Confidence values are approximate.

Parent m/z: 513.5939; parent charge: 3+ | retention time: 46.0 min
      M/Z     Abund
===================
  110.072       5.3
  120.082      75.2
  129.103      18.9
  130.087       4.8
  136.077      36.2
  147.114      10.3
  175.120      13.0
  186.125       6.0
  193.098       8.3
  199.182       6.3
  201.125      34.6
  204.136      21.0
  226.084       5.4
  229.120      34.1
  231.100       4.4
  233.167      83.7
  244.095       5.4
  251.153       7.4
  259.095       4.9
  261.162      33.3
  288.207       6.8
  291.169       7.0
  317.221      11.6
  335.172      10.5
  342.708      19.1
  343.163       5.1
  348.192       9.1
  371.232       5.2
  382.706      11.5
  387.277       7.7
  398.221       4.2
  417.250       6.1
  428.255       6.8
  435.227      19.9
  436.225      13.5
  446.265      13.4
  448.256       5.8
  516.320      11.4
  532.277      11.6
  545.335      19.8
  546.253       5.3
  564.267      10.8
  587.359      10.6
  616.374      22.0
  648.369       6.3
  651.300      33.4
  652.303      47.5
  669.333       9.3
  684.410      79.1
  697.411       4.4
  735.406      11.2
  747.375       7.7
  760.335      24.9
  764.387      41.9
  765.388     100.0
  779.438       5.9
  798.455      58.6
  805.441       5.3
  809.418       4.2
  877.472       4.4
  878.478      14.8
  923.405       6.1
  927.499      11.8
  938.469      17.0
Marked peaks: 147.114 y1 +K, 204.136 y2 +G, 317.221 y3 +L, 446.265 y4 +E, 545.335 y5 +V, 616.374 y6 +A, 779.438 y7 +Y, 371.232 b3 +KLE, 760.335 b6 +NC(+57.02)N(+0.98), 923.405 b7 +Y, 129.103 y1-H2O, 130.087 y1-NH3, 186.125 y2-H2O, 428.255 y4-H2O, 136.077 imm. Y
Peptide: KLENC(+57.02)N(+0.98)YAVELGK, probability 70%; alternatively KIENC(+57.02)N(+0.98)YAVELGK, probability 15%; alternatively KIEN(+0.98)C(+57.02)NYAVELGK, probability 10%
Precursor neutral mass: 1537.760 Da

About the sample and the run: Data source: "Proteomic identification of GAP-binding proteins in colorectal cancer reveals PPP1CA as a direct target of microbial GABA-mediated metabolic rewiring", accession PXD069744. Material from Homo sapiens was analysed. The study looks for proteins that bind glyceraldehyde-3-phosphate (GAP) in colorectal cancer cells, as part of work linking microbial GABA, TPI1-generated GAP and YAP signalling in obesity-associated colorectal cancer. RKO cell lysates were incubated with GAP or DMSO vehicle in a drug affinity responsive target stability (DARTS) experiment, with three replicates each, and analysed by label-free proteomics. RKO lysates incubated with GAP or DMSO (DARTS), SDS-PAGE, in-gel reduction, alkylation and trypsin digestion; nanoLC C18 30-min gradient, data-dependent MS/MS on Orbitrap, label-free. Sample details: strain: RKO; material: cell lysate; health: colorectal cancer; treatment: vehicle (DMSO). Digest: trypsin. Acquired on Orbitrap Fusion Lumos with HCD.